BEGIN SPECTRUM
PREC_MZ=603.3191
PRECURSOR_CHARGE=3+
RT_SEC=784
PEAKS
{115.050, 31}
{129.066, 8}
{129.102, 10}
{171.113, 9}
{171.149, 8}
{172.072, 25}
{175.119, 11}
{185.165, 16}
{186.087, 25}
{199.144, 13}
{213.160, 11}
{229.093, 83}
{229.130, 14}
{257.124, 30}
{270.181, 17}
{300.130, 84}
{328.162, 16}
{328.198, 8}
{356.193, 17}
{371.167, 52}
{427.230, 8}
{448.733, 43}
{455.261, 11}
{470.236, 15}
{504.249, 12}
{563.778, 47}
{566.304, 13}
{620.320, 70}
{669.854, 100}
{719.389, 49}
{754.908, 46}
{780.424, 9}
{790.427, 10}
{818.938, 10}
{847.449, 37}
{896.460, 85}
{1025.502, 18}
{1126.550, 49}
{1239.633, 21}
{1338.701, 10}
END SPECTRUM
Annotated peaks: 175.119 y1 +R, 896.460 y7, 448.733 y7^2, 1025.502 y8 +E, 1126.550 y9 +T, 563.778 y9^2, 1239.633 y10 +I, 620.320 y10^2, 1338.701 y11 +V, 669.854 y11^2, 719.389 y12^2 +V, 754.908 y13^2 +A, 790.427 y14^2 +A, 818.938 y15^2 +G, 847.449 y16^2 +G, 115.050 b1 +(carb)-A, 172.072 b2 +G, 229.093 b3 +G, 300.130 b4 +A, 371.167 b5 +A, 470.236 b6 +V, 504.249 y8-18^2, 129.066 int GA, 171.113 int AV, 171.149 int VV-28, 185.165 int VI-28, 186.087 int GGA, 199.144 int VV, 213.160 int VI, 257.124 int GGAA, 270.181 int AVV
Matches:
1. (carb)-AGGAAVVITEPEHTKER (99%)
Theoretical neutral mass: 1806.9224 Da | Share of listed intensity explained: 91% | Bond coverage: 11 of 16 | Taxon: Homo sapiens | Residues whose order the peaks leave open: P11-E16

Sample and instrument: This sample is of Homo sapiens origin. Sample conditions: clinical group: histologically normal; time: fetal; material: ovary; extract: basic reversed-phase peptide fractionation; method: basic reversed-phase fractionation, LTQ Orbitrap Velos; fraction: 20. The proteins were cleaved with trypsin. Tandem mass spectra were obtained by HCD.